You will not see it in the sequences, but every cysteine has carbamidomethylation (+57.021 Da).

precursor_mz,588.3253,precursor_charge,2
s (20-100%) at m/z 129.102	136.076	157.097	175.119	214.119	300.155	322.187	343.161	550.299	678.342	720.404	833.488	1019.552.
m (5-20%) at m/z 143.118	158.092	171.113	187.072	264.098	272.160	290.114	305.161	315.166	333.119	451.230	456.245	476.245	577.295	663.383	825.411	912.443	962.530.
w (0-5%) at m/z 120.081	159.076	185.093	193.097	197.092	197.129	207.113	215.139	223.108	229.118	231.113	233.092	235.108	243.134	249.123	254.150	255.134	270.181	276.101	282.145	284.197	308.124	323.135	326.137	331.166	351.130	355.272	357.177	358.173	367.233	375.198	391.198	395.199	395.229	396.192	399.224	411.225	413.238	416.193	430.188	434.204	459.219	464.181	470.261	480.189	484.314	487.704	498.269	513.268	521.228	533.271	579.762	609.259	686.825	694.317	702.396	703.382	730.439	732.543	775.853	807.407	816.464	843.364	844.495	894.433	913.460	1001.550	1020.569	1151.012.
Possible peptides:
1) [+43.0058]-LGELGLVEFR 99%
Modifications: carbamylation on the N-terminus | Chemical formula: C53H86N14O16 | Theoretical neutral mass: 1174.6346 Da | Precursor mass error: +1.2 ppm | Explained intensity: 70% | Bonds covered: 9 of 9 | Organism: Homo sapiens | Observed mass: 1174.636 Da | Order taken from the database: none
Peak annotations:
175.119 y1
322.187 y2
451.230 y3
550.299 y4
663.383 y5
720.404 y6
833.488 y7
962.530 y8
1019.552 y9
157.097 b1
214.119 b2
343.161 b3
456.245 b4
513.268 b5
158.092 y1-NH3
305.161 y2-NH3
434.204 y3-NH3
533.271 y4-NH3
702.396 y6-H2O
703.382 y6-NH3
816.464 y7-NH3
129.102 a1
315.166 a3
143.118 internal LG-CO
159.076 internal GE-CO
171.113 internal LG
187.072 internal GE
215.139 internal EL-CO
229.118 internal VE
243.134 internal EL
270.181 internal GLV
282.145 internal GEL-H2O
284.197 internal LGL
300.155 internal GEL
357.177 internal GELG
399.224 internal GLVE
413.238 internal ELGL
120.081 Imm-F

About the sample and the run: The sample under study is from Homo sapiens. Sample conditions: clinical group: histologically normal; time: adult; material: monocytes; extract: basic reversed-phase peptide fractionation; method: basic reversed-phase fractionation, LTQ Orbitrap Elite; fraction: 22. Protease for the digest: trypsin. How were the ions fragmented? By HCD.